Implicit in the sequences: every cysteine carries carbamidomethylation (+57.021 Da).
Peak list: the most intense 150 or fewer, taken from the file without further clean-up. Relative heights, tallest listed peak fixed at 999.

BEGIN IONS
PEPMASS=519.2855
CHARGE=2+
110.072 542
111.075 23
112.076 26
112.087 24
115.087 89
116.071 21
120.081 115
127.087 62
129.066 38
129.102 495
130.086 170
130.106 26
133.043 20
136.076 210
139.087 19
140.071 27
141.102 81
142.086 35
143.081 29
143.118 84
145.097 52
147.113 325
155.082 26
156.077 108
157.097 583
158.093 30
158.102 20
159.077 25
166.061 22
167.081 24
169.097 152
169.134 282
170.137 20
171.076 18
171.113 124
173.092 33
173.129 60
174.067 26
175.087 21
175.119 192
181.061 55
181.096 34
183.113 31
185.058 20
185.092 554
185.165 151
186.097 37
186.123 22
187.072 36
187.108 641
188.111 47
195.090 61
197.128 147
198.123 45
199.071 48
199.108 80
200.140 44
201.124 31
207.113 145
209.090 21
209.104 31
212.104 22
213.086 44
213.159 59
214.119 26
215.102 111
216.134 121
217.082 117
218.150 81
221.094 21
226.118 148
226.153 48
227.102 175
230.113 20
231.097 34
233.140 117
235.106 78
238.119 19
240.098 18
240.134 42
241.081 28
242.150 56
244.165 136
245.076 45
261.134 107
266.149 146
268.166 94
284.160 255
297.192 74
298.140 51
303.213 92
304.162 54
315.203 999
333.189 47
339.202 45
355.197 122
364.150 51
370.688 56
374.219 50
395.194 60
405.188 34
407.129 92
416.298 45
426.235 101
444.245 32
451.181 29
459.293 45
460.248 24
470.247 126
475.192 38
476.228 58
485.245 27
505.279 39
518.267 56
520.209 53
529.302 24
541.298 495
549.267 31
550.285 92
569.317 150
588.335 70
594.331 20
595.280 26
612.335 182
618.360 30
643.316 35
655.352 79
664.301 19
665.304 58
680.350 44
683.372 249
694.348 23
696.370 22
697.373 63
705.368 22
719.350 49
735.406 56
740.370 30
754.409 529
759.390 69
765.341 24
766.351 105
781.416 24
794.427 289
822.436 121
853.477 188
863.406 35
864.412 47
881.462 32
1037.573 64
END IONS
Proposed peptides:
* SPVAAAPEPAK, probability 99%
Modifications: none
Chemical formula: C46H76N12O15
Precursor error: +1.1 ppm
Matched intensity: 42%
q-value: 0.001
Residues the ladder does not order: S1-P2
What each peak is: 147.113 -> y1 | 218.150 -> y2 | 315.203 -> y3 | 444.245 -> y4 | 541.298 -> y5 | 612.335 -> y6 | 683.372 -> y7 | 754.409 -> y8 | 853.477 -> y9 | 185.092 -> b2 | 284.160 -> b3 | 355.197 -> b4 | 426.235 -> b5 | 129.102 -> y1-H2O | 130.086 -> y1-NH3 | 200.140 -> y2-H2O | 201.124 -> y2-NH3 | 297.192 -> y3-H2O | 333.189 -> y7-H2O^2 | 167.081 -> b2-H2O | 266.149 -> b3-H2O | 157.097 -> a2 | 214.119 -> int(AAA) | 240.134 -> int(AAP) | 242.150 -> int(VAA) | 268.166 -> int(PVA) | 298.140 -> int(APE) | 339.202 -> int(PVAA) | 395.194 -> int(APEP) | 130.106 -> y1-H2O isotope | 158.102 -> a2 isotope | 186.097 -> b2 isotope

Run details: Organisms in this study: Spodoptera frugiperda and Trichoplusia ni. Sample conditions: strain: Sf21; material: cells; extract: tryptic peptides, high pH reversed-phase prefractionated; method: MaxQuant Andromeda peak list, HCD FTMS. For digestion, trypsin was used. The software merged each recognised isotope cluster into one peak at charge 1.